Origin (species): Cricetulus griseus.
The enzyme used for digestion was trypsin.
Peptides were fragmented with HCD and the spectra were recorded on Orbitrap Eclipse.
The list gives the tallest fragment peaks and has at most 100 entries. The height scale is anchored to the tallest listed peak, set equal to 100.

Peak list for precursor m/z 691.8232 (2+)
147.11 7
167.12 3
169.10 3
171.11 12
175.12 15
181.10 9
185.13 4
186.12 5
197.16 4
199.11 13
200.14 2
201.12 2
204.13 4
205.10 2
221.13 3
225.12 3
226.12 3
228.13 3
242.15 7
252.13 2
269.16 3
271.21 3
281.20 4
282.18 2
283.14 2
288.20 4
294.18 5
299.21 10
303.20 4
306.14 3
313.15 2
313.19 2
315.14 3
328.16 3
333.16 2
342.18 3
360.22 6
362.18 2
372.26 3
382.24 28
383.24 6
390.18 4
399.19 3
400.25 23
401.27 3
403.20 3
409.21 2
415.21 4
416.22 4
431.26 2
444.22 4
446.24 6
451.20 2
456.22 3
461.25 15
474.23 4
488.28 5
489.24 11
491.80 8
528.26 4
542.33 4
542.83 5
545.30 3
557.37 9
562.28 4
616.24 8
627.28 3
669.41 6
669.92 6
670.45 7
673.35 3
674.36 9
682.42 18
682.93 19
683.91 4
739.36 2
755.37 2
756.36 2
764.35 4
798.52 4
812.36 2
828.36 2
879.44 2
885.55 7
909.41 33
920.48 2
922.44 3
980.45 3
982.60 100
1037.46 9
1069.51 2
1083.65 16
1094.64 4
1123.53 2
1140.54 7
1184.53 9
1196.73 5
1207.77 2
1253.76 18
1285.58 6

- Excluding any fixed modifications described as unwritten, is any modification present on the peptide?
  Modifications to report: none.

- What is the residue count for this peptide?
  It contains 13 residues.

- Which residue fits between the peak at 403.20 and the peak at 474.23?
  The spacing comes out at 71.03. That corresponds to alanine (A), residue mass 71.04.

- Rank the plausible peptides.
  PTFGAPGQSMDFK
Probability correct: 0.99
Lower-ranked matches: none

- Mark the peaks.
  147.11 -> y1 | 171.11 -> a2 | 181.10 -> b2-18 | 199.11 -> b2 | 294.18 -> y2 | 328.16 -> b3-18 | 403.20 -> b4 | 409.21 -> y3 | 446.24 -> a5 | 456.22 -> b5-18 | 474.23 -> b5 | 627.28 -> y5 | 756.36 -> b8 | 812.36 -> y7 | 909.41 -> y8 | 980.45 -> y9 | 1037.46 -> y10 | 1184.53 -> y11 | 1285.58 -> y12